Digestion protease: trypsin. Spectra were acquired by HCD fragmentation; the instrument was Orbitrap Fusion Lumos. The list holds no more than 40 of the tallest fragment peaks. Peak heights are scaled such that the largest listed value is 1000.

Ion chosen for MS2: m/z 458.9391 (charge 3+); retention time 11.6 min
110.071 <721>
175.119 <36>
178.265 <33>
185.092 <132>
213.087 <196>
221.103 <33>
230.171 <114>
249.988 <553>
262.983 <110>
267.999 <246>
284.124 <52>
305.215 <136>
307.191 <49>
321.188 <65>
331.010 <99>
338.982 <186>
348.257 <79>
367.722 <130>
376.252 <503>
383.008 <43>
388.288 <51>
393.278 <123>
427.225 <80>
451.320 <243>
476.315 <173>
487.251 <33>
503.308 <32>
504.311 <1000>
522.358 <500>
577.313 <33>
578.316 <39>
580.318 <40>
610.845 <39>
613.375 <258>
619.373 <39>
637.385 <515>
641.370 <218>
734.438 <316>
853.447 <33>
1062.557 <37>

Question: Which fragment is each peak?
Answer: 451.320 [y1 +K[TMTpro]], 522.358 [y2 +A], 637.385 [y3 +D], 734.438 [y4 +P], 367.722 [y4^2], 376.252 [b1 +[TMTpro]-A], 504.311 [b2 +Q], 641.370 [b3 +H], 321.188 [b3^2], 853.447 [b5 +PD], 427.225 [b5^2], 619.373 [y3-H2O], 348.257 [a1], 476.315 [a2], 613.375 [a3], 185.092 [internal-PD-CO], 213.087 [internal-PD], 284.124 [internal-PDA], 110.071 [Imm-H], 305.215 [cleaved tag]

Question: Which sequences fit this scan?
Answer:
* [TMTpro]-AQHPDAK[TMTpro] [firm]

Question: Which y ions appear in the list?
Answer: y1, y2, y3 and y4.

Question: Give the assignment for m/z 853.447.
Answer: Ion b5 is the peak at m/z 853.447: the first 5 residues (AQHPD), charge 1+.

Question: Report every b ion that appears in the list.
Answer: b1, b2, b3 and b5.